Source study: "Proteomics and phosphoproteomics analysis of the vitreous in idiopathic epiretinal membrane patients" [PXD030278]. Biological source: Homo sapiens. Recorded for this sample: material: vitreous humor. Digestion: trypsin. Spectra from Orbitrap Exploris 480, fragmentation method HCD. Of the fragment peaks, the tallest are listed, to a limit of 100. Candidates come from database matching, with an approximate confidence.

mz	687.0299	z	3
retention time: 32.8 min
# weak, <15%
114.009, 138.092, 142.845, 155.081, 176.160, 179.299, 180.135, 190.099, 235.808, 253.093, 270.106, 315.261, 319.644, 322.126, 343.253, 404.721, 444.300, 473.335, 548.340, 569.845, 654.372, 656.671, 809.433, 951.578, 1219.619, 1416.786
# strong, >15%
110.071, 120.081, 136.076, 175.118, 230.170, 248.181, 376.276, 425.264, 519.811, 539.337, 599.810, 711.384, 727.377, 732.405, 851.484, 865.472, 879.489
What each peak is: 376.276 -> y1 +K(tmt), 539.337 -> y2 +Y, 654.372 -> y3 +N(deam), 711.384 -> y4 +G, 404.721 -> y5^2 +P, 865.472 -> y6 +G, 343.253 -> b1 +(tmt)-L, 444.300 -> b2 +T, 732.405 -> b6, 879.489 -> b7 +F, 315.261 -> a1, 473.335 -> a3, 851.484 -> a7, 155.081 -> GP internal, 270.106 -> DGP internal, 120.081 -> immonium F, 136.076 -> immonium Y, 230.170 -> intact tag
Best match: (tmt)-LTGSSGFVTDGPGN(deam)YK(tmt) (prob. 98%)
Modifications: a TMT 6/10/11-plex tag on the N-terminus, deamidation on N14 and a TMT 6/10/11-plex tag on K16; Molecular formula: C86[13C]8H145N19[15N]2O30; Explained intensity: 60%; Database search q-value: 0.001; Protein match: Attractin (ATRN, O75882); Position in protein: 138-153